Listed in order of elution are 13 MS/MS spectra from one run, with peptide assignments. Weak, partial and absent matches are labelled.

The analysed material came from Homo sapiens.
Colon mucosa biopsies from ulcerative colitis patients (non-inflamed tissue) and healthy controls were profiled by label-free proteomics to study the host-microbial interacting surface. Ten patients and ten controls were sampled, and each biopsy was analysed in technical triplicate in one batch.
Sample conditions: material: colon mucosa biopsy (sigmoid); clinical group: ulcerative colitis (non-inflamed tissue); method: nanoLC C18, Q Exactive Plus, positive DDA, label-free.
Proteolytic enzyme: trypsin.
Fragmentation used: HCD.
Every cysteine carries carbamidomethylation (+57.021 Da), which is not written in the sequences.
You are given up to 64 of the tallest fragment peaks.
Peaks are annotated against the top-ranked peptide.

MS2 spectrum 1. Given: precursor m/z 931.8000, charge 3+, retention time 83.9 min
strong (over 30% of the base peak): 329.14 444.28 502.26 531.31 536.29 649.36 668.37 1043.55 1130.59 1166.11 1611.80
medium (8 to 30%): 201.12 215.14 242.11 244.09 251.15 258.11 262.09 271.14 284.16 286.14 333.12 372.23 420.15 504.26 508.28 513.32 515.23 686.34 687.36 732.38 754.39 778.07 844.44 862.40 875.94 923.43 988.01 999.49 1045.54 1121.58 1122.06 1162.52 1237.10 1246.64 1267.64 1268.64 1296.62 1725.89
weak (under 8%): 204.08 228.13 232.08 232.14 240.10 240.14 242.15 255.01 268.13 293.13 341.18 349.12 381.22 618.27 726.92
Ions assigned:
1130.59,y20++
444.28,y4
531.31,y5
1166.11,y21++
668.37,y6
1611.80,y14
649.36,int(PSTLHI)
536.29,int(PSTLH)
1268.64,y11
1122.06,y20-NH3++
420.15,int(STCA)
1121.58,y20-H2O++
988.01,y17++
201.12,b2
1296.62,y23++
1237.10,y22-H2O++
515.23,b5-H2O
286.14,int(PST)
333.12,int(TCA)
284.16,b3-H2O
268.13,int(PST-H2O)
349.12,int(STC)
Rank 1: ISTCAPSTLHITQNTEQELHSPTVK picked at isotope +1 (0.90)
Modifications: only the fixed ones
Share of listed intensity explained: 50%
Bond coverage: 9 of 24
Measured neutral mass: 2792.378 Da (M+1 peak)

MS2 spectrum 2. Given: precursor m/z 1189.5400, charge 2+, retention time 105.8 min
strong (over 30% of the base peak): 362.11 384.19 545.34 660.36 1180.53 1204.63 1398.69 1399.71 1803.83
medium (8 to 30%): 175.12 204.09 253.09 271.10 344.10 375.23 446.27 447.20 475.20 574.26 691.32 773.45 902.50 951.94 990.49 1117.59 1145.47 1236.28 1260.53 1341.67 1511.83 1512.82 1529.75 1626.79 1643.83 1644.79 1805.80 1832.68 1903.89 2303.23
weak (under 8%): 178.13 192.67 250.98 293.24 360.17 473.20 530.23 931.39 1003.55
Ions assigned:
545.34,y5
362.11,b3
1398.69,y13
1204.63,y11
1803.83,y16
660.36,y6
1180.53,parent-NH3++
475.20,b4
1117.59,y10
1529.75,y14
1341.67,y12
175.12,y1
773.45,y7
951.94,y17++
446.27,y4
375.23,y3
574.26,b5
902.50,y8
344.10,b3-H2O
447.20,a4
1003.55,y9
Rank 1: NSCIVCNMGHSNTEIDVASLR picked at isotope +1 (0.90)
Modifications: only the fixed ones
Share of listed intensity explained: 66%
Bond coverage: 16 of 20
Measured neutral mass: 2377.065 Da (M+1 peak)

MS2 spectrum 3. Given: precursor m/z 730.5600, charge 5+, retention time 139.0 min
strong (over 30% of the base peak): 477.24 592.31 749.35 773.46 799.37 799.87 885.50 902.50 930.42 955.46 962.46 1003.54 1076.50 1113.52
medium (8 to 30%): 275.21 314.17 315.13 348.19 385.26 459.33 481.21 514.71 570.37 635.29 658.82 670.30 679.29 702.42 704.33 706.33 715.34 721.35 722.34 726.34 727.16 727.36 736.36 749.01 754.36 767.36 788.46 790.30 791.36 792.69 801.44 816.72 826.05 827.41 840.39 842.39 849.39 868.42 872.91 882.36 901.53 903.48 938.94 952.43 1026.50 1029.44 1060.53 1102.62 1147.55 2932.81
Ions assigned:
1003.54,y9
799.87,b13++ iso1
773.46,y7
902.50,y8
930.42,b15++
749.35,b18+++ iso1
799.37,b13++
459.33,y4
792.69,b19+++
702.42,y6
635.29,b10++
514.71,b8++
790.30,b6
1102.62,y10
872.91,b14++
275.21,y2
749.01,b18+++
706.33,b17+++
315.13,int(EAN)
314.17,int(EAL)
726.34,b12-H2O++
849.39,b21+++
570.37,y5-H2O
Rank 1: ERDEMETHLQSLQFDKEQMVAVTEANEALKK picked at isotope +1 (0.80); alternatively ERDEMETHLQSLQFDKEQ[+0.9840]MVAVTEANEALKK (0.05)
The extra dalton could be deamidation or an isotope peak.
Measured neutral mass: 3647.764 Da (M+1 peak)

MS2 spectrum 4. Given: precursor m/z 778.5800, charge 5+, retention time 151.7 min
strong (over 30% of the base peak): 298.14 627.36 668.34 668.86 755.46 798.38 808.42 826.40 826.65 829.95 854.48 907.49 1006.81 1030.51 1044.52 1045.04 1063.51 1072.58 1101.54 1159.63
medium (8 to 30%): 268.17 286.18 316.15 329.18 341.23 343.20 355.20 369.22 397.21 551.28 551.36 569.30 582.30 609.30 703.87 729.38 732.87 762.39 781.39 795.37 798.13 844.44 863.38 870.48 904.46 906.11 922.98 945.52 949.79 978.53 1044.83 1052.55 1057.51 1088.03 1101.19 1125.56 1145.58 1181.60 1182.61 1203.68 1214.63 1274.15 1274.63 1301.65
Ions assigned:
627.36,y5
1101.54,y9
1063.51,y27+++
298.14,b3-H2O
1006.81,b27+++
1030.51,y8
755.46,y6
316.15,b3
551.28,y9++
1214.63,y10
343.20,int(TAIG)
870.48,b9
1301.65,y11
397.21,b4-H2O
268.17,int(TAI-H2O)
286.18,int(TAI)
569.30,b6-H2O
732.87,y12++
1101.19,y28+++
Rank 1: DVTVTAIGIGDMFHEKHESENLYSIACDKPQQVR picked at isotope +1 (0.50); alternatively DVTVTAIGIGDMFHEKHESEN[+0.9840]LYSIACDKPQQVR (0.40)
The extra dalton could be deamidation or an isotope peak.
Measured neutral mass: 3887.864 Da (M+1 peak)

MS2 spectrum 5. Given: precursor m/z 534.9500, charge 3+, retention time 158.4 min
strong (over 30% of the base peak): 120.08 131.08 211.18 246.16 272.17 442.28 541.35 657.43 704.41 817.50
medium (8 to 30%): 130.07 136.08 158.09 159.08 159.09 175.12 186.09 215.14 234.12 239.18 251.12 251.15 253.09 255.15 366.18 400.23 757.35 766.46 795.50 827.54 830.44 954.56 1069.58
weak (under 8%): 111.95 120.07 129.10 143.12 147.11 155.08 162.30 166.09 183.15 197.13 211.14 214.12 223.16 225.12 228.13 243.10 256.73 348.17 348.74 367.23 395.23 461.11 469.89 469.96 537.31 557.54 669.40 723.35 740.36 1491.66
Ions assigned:
131.08,a2
704.41,y6
442.28,y4
120.08,imm F
272.17,y2
817.50,y7
541.35,y5
159.08,b2
175.12,y1
255.15,y2-NH3
136.08,imm Y
366.18,int(LDH)
954.56,y8
253.09,int(DH)
1069.58,y9
158.09,y1-NH3
251.15,int(HL)
223.16,int(HL-CO)
211.14,int(IP)
367.23,int(VGIP)
183.15,int(IP-CO)
Rank 1: SAN[+0.9840]FLDHLYVGIPR (0.90); alternatively SANFLDHLYVGIPR picked at isotope +1 (0.05)
The extra dalton could be deamidation or an isotope peak.
Modifications: deamidation on N3
Error: +5.0 ppm
Share of listed intensity explained: 54%
Bond coverage: 9 of 13
Measured neutral mass: 1601.828 Da

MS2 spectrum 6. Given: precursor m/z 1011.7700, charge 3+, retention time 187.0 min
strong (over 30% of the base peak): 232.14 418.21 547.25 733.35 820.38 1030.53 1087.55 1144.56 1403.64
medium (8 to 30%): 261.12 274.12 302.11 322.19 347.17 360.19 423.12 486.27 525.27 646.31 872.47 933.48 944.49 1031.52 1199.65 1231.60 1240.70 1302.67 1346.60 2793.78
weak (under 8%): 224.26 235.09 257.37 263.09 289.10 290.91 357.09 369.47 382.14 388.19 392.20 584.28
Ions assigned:
820.38,y8
232.14,y2
733.35,y7
1030.53,y10
547.25,y5
1144.56,y12
1403.64,y15
418.21,y4
1087.55,y11
1231.60,y13
423.12,b3
646.31,y6
347.17,y3
1346.60,y14
933.48,y9
289.10,int(CQ)
235.09,a2
263.09,b2
Rank 1: MMCVGFLSGGVDSCQGDSGGPLSSVEADGR picked at isotope +1 (0.90)
Modifications: only the fixed ones
Share of listed intensity explained: 74%
Bond coverage: 16 of 29
Measured neutral mass: 3032.288 Da (M+1 peak)

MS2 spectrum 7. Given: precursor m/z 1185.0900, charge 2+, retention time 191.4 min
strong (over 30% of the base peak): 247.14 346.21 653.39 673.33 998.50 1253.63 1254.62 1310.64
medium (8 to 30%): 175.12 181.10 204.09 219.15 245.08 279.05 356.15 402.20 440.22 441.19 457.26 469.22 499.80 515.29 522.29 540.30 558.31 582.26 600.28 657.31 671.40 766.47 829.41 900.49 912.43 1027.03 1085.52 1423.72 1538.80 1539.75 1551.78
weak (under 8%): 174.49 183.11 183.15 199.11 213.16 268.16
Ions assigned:
1310.64,y12
247.14,b2
998.50,y8
1253.63,y11
673.33,y5
346.21,b3
219.15,a2
1423.72,y13
1085.52,y9
175.12,y1
245.08,int(N[+0.9840]E)
268.16,int(LGP)
213.16,int(VI)
Rank 1: FVVIQN[+0.9840]EDLGPASPLDSTFYR (0.50); alternatively FVVIQ[+0.9840]NEDLGPASPLDSTFYR (0.35); alternatively FVVIQNEDLGPASPLDSTFYR picked at isotope +1 (0.05)
Measured neutral mass: 2368.165 Da

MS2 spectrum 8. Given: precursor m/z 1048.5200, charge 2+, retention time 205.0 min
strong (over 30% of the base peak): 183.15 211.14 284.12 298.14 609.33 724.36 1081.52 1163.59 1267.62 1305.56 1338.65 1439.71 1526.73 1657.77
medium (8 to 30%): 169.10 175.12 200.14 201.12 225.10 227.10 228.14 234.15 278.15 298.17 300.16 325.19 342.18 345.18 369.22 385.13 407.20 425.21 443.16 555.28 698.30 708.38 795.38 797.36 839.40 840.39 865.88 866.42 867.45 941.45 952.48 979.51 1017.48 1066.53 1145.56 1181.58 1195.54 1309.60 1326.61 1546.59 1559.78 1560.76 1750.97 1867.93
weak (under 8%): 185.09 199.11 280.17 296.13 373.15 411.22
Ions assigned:
609.33,y5
1267.62,y11
1081.52,y9
1526.73,y14
1338.65,y12
1657.77,y15
724.36,y6
1439.71,y13
200.14,a2
175.12,y1
325.19,b3
342.18,int(PIM)
839.40,y7
407.20,y3-H2O
952.48,y8
228.14,b2
1867.93,y17
425.21,y3
300.16,int(DAL)
Rank 1: NLPIMSTASVEIDDALYSR picked at isotope +1 (0.90)
Modifications: none
Share of listed intensity explained: 40%
Bond coverage: 14 of 18
Measured neutral mass: 2095.025 Da (M+1 peak)

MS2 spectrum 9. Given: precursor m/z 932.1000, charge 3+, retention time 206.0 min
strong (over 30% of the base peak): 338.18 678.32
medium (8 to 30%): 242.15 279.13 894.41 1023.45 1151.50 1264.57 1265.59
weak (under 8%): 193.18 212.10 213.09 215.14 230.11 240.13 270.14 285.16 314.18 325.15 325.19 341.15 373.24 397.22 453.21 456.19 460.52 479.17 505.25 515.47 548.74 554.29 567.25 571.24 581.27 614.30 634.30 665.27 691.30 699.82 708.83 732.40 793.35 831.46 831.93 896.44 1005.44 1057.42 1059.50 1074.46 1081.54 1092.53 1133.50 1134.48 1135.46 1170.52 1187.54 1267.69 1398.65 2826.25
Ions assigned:
678.32,y6
338.18,y2
1151.50,y10
1023.45,y9
1264.57,y11
894.41,y8
242.15,int(LQ)
793.35,y7
1134.48,y10-NH3
212.10,int(QT-H2O)
1074.46,b10
1133.50,y10-H2O
341.15,int(DPGA)
567.25,y10-H2O++
1187.54,b11
1057.42,b10-NH3
1170.52,b11-NH3
230.11,int(QT)
453.21,y3
1005.44,y9-H2O
285.16,b3
456.19,b5-NH3
1398.65,b13-H2O
581.27,y5
213.09,int(DP)
325.15,b4-NH3
215.14,int(TL)
Rank 1: GNLGMNCQQALQTLIQETDPGADYR picked at isotope +1 (0.45); alternatively GNLGMNCQQALQ[+0.9840]TLIQETDPGADYR (0.40)
The extra dalton could be deamidation or an isotope peak.
Measured neutral mass: 2793.278 Da (M+1 peak)

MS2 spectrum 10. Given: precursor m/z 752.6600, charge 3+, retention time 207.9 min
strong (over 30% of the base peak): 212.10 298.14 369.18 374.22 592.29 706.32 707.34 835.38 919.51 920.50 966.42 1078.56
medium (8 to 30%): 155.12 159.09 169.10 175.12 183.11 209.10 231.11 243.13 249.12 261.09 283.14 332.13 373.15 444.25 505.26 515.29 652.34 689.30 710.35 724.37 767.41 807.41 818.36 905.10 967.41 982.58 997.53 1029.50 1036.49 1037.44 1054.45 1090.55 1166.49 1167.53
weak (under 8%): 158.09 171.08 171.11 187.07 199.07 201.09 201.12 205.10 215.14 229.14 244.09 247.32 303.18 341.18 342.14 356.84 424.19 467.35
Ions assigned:
835.38,y7
706.32,y6
592.29,y5
966.42,y8
374.22,y3
175.12,y1
505.26,y4
1166.49,y10
1037.44,y9
689.30,y6-NH3
818.36,y7-NH3
332.13,int(MEA)
303.18,y2
158.09,y1-NH3
Rank 1: GGSGELLEN[+0.9840]TMEAMENSMAQR (0.95); alternatively GGSGELLENTMEAMENSMAQR picked at isotope +1 (0.05)
The extra dalton could be deamidation or an isotope peak.
Modifications: deamidation on N9
Error: +3.4 ppm
Share of listed intensity explained: 31%
Bond coverage: 10 of 20
Measured neutral mass: 2254.958 Da

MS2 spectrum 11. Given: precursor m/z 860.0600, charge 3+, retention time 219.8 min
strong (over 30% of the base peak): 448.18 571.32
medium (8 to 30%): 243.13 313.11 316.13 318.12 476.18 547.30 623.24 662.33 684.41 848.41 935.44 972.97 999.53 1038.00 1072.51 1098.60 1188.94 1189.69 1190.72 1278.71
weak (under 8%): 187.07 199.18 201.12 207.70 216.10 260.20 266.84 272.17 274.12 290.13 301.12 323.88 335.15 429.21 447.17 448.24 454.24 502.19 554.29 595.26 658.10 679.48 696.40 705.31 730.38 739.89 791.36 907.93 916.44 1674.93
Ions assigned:
935.44,y7
547.30,y4
972.97,y16++
662.33,y5
848.41,y6
1072.51,y8
187.07,b2
447.17,int(MWE)
448.24,y3
335.15,y2
Rank 1: DAMWELLTNESTNHSWDVLCR picked at isotope +1 (0.90)
Modifications: only the fixed ones
Share of listed intensity explained: 19%
Bond coverage: 9 of 20
Measured neutral mass: 2577.158 Da (M+1 peak)

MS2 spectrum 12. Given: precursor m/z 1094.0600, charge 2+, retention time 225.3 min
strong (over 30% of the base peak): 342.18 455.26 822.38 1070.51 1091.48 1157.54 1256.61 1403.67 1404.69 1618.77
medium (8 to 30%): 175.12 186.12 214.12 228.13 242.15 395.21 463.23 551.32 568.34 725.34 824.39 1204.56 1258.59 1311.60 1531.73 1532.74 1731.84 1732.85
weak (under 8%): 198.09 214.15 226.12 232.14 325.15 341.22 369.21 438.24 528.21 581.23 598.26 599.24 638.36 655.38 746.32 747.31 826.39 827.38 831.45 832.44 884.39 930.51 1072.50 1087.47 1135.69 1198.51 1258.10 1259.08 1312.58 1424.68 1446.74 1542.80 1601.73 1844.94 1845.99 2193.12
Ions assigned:
1157.54,y10
1070.51,y9
342.18,b3
1618.77,y14
1256.61,y11
455.26,b4
1403.67,y12
186.12,a2
1532.74,y13 iso1
1531.73,y13
568.34,b5
214.12,b2
395.21,y3
242.15,int(QL)
175.12,y1
228.13,int(VQ)
725.34,y6
551.32,b5-NH3
214.15,int(QL-CO)
1601.73,y14-NH3
341.22,int(VQL)
232.14,y2
826.39,y7
325.15,b3-NH3
1844.94,y16
930.51,b8
438.24,b4-NH3
638.36,b6-NH3
655.38,b6
Rank 1: NVQLLSQFVSPFTGCIYGR picked at isotope +1 (0.90)
Modifications: only the fixed ones
Share of listed intensity explained: 62%
Bond coverage: 14 of 18
Measured neutral mass: 2186.105 Da (M+1 peak)

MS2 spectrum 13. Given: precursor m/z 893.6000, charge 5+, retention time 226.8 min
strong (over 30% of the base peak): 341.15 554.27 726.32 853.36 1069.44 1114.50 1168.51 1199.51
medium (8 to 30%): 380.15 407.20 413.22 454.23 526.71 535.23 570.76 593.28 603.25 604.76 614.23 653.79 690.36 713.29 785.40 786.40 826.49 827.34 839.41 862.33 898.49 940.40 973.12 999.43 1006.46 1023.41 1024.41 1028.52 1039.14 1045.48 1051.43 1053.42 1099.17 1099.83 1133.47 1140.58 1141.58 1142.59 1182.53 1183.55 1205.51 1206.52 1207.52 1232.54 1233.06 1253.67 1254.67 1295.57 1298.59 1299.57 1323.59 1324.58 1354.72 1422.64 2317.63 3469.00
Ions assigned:
1069.44,b9
1199.51,y10
1168.51,b10
554.27,y4
726.32,y6
341.15,int(PEN)
853.36,b7
1051.43,b9-H2O
593.28,b5
999.43,y8
454.23,int(PENI)
380.15,int(YDT)
1006.46,y27+++
535.23,b9++
1182.53,y21++
1298.59,y11
1099.17,y29+++
407.20,y3
940.40,b8
526.71,b9-NH3++
690.36,int(PENIVH)
839.41,y7
Rank 1: NQNVHMESEVYDTPENIVHGSGSQLFDHVAECLGDFMEK picked at isotope +1 (0.75); alternatively NQNVHMESEVYDTPEN[+0.9840]IVHGSGSQLFDHVAECLGDFMEK (0.10)
Measured neutral mass: 4462.964 Da (M+1 peak)
Probably co-isolated: RMPCAEDYLSVVLNQLCVLHEK [z=3] - y3 413.22, y6 785.40, y7 898.49, b8 1023.41, y9 1140.58, y10 1253.67